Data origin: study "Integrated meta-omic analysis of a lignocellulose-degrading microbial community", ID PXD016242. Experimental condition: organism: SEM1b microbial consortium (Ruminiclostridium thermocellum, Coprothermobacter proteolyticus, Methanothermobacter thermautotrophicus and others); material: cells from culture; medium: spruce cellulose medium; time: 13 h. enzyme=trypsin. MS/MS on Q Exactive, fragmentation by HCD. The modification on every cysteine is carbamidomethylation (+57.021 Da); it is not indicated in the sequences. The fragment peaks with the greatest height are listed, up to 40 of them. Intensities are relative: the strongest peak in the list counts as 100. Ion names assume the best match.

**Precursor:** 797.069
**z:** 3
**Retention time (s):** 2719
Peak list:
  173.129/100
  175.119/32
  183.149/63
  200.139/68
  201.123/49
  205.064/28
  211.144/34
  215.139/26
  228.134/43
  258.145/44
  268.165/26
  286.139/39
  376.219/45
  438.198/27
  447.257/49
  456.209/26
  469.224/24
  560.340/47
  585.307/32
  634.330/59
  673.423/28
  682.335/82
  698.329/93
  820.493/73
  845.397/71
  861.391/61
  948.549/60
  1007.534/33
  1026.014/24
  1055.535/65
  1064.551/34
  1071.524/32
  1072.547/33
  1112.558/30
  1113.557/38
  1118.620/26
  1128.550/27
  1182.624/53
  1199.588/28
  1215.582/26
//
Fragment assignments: 173.129 [a2], 175.119 [y1], 201.123 [b2], 258.145 [b3], 268.165 [internal GPL], 469.224 [y3], 585.307 [b6-H2O], 634.330 [y6-CH4SO], 698.329 [y6], 861.391 [y7], 1007.534 [y9-CH4SO], 1064.551 [y10-CH4SO], 1071.524 [y9], 1128.550 [y10], 1215.582 [y11]
Candidate: TVGMTLVSTVGGASGPLYGTAFM[Oxidation]R - 0.90
Mods: oxidation on M23 | Calculated monoisotopic mass: 2388.1818 Da | Intensity explained: 38% | Protein: phosphoenolpyruvate--glycerone phosphotransferase (dhaL, F4LVR9) | Precursor neutral mass: 2388.185 Da